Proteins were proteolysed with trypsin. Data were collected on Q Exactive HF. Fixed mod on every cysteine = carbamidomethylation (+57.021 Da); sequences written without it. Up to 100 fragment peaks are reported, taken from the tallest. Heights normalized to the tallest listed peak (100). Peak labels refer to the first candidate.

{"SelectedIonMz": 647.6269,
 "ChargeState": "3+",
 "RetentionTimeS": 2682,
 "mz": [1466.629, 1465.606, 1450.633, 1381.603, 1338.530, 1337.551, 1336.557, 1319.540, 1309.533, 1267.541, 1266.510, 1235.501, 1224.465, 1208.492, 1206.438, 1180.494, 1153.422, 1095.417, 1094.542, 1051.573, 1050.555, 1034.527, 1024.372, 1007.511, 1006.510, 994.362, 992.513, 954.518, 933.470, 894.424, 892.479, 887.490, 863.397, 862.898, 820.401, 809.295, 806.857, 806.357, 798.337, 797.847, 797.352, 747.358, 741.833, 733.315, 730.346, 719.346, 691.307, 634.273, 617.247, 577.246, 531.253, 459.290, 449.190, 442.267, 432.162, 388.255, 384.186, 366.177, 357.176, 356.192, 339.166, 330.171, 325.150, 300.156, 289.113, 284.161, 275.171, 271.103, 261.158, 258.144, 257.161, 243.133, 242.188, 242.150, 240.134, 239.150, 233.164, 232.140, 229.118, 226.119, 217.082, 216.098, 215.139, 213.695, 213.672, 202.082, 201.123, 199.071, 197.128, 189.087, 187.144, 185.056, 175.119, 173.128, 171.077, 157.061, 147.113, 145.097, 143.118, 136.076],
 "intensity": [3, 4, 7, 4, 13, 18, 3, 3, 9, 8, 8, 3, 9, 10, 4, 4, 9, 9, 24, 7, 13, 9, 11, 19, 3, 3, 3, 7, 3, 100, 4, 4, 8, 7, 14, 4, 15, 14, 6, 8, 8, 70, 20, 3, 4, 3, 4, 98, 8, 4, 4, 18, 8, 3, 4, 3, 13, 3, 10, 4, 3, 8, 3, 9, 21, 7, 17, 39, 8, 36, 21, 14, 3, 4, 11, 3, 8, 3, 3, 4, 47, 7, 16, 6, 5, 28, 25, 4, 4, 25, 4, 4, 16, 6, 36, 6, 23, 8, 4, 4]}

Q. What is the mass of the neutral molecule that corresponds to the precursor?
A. 1939.859 Da, obtained as 3 × (m/z − 1.00728).

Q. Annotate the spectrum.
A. y1+ +K (147.113) | y2+ +Q (275.171) | y3+ +L (388.255) | y4+ +A (459.290) | y8+ (992.513) | y11+ +NCD (1381.603) | y11++ (691.307) | y12++ +T (741.833) | y13++ +E (806.357) | y14++ +I (862.898) | b2+ +TD (217.082) | b3+ +I (330.171) | y2-H2O+ (257.161) | y2-NH3+ (258.144) | y4-NH3+ (442.267) | y12-NH3++ (733.315) | y13-H2O++ (797.352) | y13-NH3++ (797.847) | b2-H2O+ (199.071) | a2+ (189.087) | int(DAL) (300.156) | y13++ isotope (806.857) | y14++ isotope (863.397)

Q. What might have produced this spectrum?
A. TDIETNCDDRFDALQK
Confidence in the match: 99%
Looks chimeric with: SNSLFIGQNCR (2+), giving y1+ (175.119) | b2+ (202.082) | b3+ (289.113) | y3+ (449.190) | y4+ (577.246) | y5+ (634.273) | y6+ (747.358) | y7+ (894.424) | y8+ (1007.511) | y9+ (1094.542)